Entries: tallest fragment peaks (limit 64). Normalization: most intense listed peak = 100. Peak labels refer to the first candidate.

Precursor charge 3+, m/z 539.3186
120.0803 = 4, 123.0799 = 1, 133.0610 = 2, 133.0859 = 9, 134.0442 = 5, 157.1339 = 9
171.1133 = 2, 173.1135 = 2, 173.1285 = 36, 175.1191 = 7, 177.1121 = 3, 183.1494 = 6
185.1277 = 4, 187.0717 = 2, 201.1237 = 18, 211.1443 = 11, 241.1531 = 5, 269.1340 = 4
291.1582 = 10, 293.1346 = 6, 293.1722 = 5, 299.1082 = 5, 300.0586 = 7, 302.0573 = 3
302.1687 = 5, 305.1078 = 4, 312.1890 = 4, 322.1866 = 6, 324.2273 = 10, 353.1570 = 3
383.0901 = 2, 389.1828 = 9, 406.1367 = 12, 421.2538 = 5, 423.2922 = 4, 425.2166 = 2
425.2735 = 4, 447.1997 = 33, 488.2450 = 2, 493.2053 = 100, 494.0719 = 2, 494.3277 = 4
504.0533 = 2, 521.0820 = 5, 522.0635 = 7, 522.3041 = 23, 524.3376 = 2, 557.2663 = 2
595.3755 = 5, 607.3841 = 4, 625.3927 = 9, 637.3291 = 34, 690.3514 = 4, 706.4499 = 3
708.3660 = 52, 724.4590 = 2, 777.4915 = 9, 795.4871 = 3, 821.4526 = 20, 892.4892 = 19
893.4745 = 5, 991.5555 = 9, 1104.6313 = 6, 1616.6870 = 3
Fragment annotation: [(175.1191, "y1"), (322.1866, "y2"), (421.2538, "y3"), (522.3041, "y4"), (637.3291, "y5"), (708.3660, "y6"), (821.4526, "y7"), (892.4892, "y8"), (991.5555, "y9"), (1104.6313, "y10"), (201.1237, "b2"), (302.1687, "b3"), (625.3927, "b6"), (724.4590, "b7"), (795.4871, "b8"), (690.3514, "y6-H2O"), (607.3841, "b6-H2O"), (706.4499, "b7-H2O"), (777.4915, "b8-H2O"), (173.1285, "a2"), (157.1339, "int AI-CO"), (171.1133, "int VA"), (183.1494, "int PL-CO"), (185.1277, "int AI"), (187.0717, "int AD"), (211.1443, "int PL"), (312.1890, "int LTP"), (324.2273, "int PLL"), (425.2735, "int LTPL"), (120.0803, "immonium F")]
First choice: SLTPLLVAIADTVFR
Probability correct: 0.99
Modified residues: none; Monoisotopic mass: 1614.9345 Da; Precursor error: -0.3 ppm; Intensity explained: 54%; Bonds covered: 12 of 14; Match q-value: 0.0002; Source protein: GDP-fucose transporter 1 (GFT1, Q84L08); Residues: 110-124; Species: Arabidopsis thaliana

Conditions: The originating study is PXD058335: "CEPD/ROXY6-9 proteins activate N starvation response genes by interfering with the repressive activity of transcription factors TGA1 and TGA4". This sample is of Arabidopsis thaliana origin. Roots labeled with 150 µM biotin for 1 h; streptavidin bead enrichment of biotinylated proteins, SDS-PAGE in-gel trypsin digest, C18 StageTip cleanup; nanoLC-MS/MS on Q Exactive HF, DDA top10 HCD. Experimental condition: strain: Col-0; material: root; treatment: biotin 150 µM, 1 h; extract: streptavidin pull-down of biotinylated proteins. The peptides result from digestion with trypsin. The spectra were recorded on Q Exactive HF. The peak lists were processed by MaxQuant, which moves fragments of known charge to their 1+ m/z.